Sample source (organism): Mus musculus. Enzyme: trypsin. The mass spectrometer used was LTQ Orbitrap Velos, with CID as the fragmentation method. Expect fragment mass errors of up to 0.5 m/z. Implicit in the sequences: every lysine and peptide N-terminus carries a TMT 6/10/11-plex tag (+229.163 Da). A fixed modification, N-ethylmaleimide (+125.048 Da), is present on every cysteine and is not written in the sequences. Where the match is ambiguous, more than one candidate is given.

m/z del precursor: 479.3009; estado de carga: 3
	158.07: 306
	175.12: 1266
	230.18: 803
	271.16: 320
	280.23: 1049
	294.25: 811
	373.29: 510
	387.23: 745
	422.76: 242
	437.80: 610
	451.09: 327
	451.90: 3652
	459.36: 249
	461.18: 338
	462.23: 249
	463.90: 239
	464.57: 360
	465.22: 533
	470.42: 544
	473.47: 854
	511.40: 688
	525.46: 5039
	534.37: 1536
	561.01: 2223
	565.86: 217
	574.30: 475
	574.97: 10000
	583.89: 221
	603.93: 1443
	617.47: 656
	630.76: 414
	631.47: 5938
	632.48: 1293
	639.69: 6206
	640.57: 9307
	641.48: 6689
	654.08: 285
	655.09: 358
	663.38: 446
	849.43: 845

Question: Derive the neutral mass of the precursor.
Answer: 1434.881 Da, i.e. (m/z − 1.00728) × 3.

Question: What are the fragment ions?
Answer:
| m/z | ion |
|---|---|
| 158.07 | y1-NH3 |
| 175.12 | y1 |
| 271.16 | y2-NH3 |
| 294.25 | b1²⁺ |
| 451.90 | b3²⁺ |
| 473.47 | p-H2O³⁺ |
| 525.46 | b4²⁺ |
| 534.37 | y4 |
| 565.86 | b5-H2O²⁺ |
| 574.97 | b5²⁺ |
| 631.47 | b6²⁺ |
| 663.38 | y5 |
| 849.43 | y6 |

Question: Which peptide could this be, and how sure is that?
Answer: KWEFVLR
P(correct): 0.99
Lower-ranked matches: -

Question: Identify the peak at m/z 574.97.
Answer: m/z: 574.97 | Ion: b5²⁺ | Description: the first 5 residues (KWEFV), charge 2+

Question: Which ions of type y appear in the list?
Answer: y1, y4, y5 and y6.